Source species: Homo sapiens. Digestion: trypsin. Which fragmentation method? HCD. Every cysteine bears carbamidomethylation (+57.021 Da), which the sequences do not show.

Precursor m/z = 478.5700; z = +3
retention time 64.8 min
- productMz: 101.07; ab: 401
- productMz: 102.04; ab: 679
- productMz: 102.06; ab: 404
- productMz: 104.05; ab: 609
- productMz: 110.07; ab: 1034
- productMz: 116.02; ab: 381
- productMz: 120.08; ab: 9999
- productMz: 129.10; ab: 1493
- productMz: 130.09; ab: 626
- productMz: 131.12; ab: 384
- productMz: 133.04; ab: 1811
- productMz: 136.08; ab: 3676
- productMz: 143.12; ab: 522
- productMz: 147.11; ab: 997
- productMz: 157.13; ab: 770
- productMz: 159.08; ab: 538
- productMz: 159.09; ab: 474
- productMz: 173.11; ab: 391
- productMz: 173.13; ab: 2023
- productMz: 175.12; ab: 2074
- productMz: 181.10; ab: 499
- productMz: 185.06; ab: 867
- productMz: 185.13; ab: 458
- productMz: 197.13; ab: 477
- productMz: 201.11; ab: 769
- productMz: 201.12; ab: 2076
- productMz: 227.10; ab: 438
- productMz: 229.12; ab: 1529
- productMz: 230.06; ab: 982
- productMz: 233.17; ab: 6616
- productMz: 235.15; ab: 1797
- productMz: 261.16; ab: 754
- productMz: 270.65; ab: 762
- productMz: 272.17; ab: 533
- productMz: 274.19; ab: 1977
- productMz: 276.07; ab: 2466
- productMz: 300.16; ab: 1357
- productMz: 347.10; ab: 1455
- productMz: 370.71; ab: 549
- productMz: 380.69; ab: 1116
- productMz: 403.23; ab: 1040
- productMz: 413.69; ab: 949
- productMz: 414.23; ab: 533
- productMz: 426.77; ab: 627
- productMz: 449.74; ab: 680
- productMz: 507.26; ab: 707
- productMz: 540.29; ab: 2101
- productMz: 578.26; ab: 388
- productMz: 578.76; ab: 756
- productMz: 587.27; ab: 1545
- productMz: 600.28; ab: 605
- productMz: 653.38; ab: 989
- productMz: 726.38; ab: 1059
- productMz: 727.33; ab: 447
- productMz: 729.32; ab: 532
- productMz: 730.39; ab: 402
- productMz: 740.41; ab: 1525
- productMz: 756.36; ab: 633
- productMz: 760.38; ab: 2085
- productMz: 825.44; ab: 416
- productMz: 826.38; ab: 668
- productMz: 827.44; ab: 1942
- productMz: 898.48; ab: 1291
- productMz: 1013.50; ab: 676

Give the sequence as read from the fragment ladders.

Since the precursor at m/z 478.5700 has charge 3+, its neutral mass is 1432.688 Da.

Series: y; read from: C-terminus; start: water plus a proton (19.018):
y1 175.12: +156.10 = R
y2 274.19: +99.07 = V
y3 403.23: +129.04 = a mass that would fit E
y4 540.29: +137.06 = H
y5 653.38: +113.09 = L/I
y6 740.41: +87.03 = S
y7 827.44: +87.03 = S
y8 898.48: +71.04 = A
y9 1013.50: +115.02 = D
MH+ minus the last y ion: 420.20 = an unread stretch

The steps fix <gap 420.20>DASSLH<gap 129.04>VR, where a mass stands for residues that they leave open. Each L may be isoleucine.

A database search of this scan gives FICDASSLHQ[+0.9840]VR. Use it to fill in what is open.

Gap 420.20 -> FIC[+57.0215] (420.183)
Gap 129.04 -> Q[+0.9840] (129.043)
Whole peptide: calculated 1432.677 Da, measured 1432.688.

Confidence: 99%
Fragment matches: y1 +R at 175.12, y2 +V at 274.19, y3 +Q[+0.9840] at 403.23, y4 +H at 540.29, y4(2+) at 270.65, y5 +L at 653.38, y6 +S at 740.41, y6(2+) at 370.71, y7 +S at 827.44, y8 +A at 898.48, y8(2+) at 449.74, y9 +D at 1013.50, y9(2+) at 507.26, y10(2+) +C at 587.27, b2 +FI at 261.16, y10-H2O(2+) at 578.26, y10-NH3(2+) at 578.76, a2 at 233.17, int(AS) at 159.08, int(SL-CO) at 173.13, int(SL) at 201.12, int(Q[+0.9840]V) at 229.12, int(CD) at 276.07, int(CDA) at 347.10, imm. H at 110.07, imm. F at 120.08, imm. C(cam) at 133.04